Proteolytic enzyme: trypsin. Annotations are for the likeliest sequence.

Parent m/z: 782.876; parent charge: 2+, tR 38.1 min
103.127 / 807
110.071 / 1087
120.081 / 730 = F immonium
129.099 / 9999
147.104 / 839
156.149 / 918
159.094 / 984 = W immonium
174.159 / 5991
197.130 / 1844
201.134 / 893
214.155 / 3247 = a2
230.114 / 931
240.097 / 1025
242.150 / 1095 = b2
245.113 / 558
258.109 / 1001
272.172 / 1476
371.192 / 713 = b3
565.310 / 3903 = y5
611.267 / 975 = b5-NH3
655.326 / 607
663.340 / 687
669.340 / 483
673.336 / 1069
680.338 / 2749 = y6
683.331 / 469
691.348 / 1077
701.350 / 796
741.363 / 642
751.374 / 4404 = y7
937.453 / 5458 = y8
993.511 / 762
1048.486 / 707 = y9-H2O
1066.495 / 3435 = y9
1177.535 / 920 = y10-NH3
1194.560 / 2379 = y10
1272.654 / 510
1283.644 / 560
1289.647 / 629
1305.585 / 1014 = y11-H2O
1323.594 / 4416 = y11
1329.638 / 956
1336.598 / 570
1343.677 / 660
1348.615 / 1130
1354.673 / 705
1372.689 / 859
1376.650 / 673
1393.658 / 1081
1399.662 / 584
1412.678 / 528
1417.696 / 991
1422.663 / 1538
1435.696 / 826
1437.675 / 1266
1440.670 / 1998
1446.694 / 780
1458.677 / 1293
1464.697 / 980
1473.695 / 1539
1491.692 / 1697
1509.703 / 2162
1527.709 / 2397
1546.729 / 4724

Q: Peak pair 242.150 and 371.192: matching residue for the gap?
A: Gap of 129.042 observed, consistent with residue mass 129.043 for glutamate (E).

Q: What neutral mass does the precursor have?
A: 1563.737 Da, obtained as 2 × (m/z − 1.00728).

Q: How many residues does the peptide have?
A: 13 residues in total.

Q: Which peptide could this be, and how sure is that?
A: QIEQEWADGSFVR
P(correct): 0.99

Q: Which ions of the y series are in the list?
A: y5, y6, y7, y8, y9, y10 and y11.